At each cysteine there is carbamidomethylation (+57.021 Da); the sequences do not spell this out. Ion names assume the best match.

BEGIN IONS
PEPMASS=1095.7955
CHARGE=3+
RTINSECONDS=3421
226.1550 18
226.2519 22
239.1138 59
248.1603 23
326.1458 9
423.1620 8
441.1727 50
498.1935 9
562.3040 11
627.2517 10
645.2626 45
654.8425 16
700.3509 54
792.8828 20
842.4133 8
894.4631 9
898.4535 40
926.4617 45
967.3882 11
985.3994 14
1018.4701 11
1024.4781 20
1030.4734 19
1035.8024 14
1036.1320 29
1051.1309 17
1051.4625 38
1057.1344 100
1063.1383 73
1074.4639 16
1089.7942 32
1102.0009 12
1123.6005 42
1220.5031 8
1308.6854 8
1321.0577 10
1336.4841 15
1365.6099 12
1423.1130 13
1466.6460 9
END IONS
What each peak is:
mz,ion
248.1603,y2 +TK
700.3509,y6
898.4535,y8 +PT
1123.6005,y10 +PK
562.3040,y10++
1308.6854,y12 +GQ
654.8425,y12++
792.8828,y14++ +M(ox)E
842.4133,y15++ +V
926.4617,y17++ +PA
1102.0009,y20++ +PSS(ph)
1321.0577,y24++
1423.1130,y26++ +GF
239.1138,b2 +HT
326.1458,b3 +S
441.1727,b4 +N(deam)
498.1935,b5 +G
645.2626,b6 +F
894.4631,y17-CH4SO++
423.1620,b4-H2O
627.2517,b6-H2O
985.3994,b10-H3PO4
1336.4841,b13-H3PO4
1063.1383,precursor-H3PO4+++
1074.4639,precursor-CH4SO+++
1089.7942,precursor-H2O+++
226.1550,int. PK
Shortlist:
  HTSN(deam)GFPS(ph)SSPSS(ph)PAVM(ox)EGQPKPTPPEETK (90%)
Modifications: deamidation on N4, phosphorylation on S8, phosphorylation on S13 and oxidation on M17 | Chemical formula: C133H207N35O56P2S | Error: +0.8 ppm

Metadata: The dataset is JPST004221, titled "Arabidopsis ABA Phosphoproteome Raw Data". Derived from Arabidopsis thaliana. Experimental condition: strain: Col-0; genotype: wild type; material: root; treatment: abscisic acid (ABA); dose: 50 µM; time: 0 min; extract: phosphopeptide enrichment (HAMMOC). The digestion used trypsin. Run on Q Exactive, fragmented with HCD.